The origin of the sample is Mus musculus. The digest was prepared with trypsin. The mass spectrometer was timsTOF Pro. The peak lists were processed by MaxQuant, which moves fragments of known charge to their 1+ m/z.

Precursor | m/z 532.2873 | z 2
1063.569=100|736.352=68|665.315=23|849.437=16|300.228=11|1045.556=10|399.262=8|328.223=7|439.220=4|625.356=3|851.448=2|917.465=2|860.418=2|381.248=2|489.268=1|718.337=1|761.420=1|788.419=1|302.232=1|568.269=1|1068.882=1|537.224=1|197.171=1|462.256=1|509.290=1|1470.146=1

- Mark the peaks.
  439.220 [y3], 665.315 [y5], 736.352 [y6], 849.437 [y7], 328.223 [b2], 399.262 [b3], 625.356 [b5], 788.419 [b6], 917.465 [b7], 718.337 [y6-H2O], 381.248 [b3-H2O], 300.228 [a2], 1063.569 [p]

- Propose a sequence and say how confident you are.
  K(+86.04)LAPEYEK (strong, 90%)

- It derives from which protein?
  Protein disulfide-isomerase A4 (Pdia4, P08003), residues 204 to 211.

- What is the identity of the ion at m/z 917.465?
  m/z 917.465 is assigned as b7, that is, the first 7 residues (KLAPEYE), charge 1+.

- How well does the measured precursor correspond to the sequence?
  The calculated m/z equals 532.2871; accordingly, the error equals +0.3 ppm.